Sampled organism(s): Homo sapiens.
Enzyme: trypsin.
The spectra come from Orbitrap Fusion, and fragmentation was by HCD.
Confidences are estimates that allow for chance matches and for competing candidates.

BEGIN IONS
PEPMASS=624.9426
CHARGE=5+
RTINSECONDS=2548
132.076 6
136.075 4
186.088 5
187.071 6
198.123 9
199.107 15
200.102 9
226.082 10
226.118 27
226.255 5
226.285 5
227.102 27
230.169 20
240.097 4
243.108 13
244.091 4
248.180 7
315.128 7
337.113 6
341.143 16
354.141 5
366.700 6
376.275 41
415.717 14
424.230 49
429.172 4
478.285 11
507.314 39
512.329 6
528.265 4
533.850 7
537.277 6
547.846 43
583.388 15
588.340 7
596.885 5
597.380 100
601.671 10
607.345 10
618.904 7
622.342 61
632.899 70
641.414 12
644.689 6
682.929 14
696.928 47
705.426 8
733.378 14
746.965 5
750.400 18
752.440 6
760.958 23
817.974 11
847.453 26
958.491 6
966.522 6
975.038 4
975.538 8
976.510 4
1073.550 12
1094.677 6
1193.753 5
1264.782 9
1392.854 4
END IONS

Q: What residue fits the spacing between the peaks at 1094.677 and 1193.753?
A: The gap amounts to 99.076; the matching residue is valine (V) at residue mass 99.068.

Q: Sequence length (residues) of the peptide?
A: Length: 24 residues.

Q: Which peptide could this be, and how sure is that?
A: [TMT6plex]-VLRPQVTAVAQQNQGEVPEPQDMK[TMT6plex] (99%)

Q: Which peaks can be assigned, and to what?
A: 186.088 internal QG, 187.071 internal GE, 198.123 internal PQ-28, 199.107 internal PE-28, 200.102 internal AQ, 226.118 internal PQ, 227.102 internal PE, 230.169 tag ion, 243.108 internal QN, 244.091 internal QD, 315.128 internal QGE, 341.143 internal PQD, 366.700 y4-18(2+), 376.275 y1, 415.717 y5-17(2+), 424.230 y5(2+), 429.172 internal NQGE, 507.314 y2, 512.329 b7(2+), 537.277 y7(2+), 547.846 b8(2+), 597.380 b9(2+), 622.342 y3, 632.899 b10(2+), 696.928 b11(2+), 733.378 y4-17, 750.400 y4, 752.440 b12-17(2+), 760.958 b12(2+), 817.974 b13(2+), 847.453 y5, 958.491 y6-18, 966.522 b16-17(2+), 975.038 b16(2+), 975.538 b16(2+) M+1, 1073.550 y7, 1094.677 b8, 1193.753 b9, 1264.782 b10, 1392.854 b11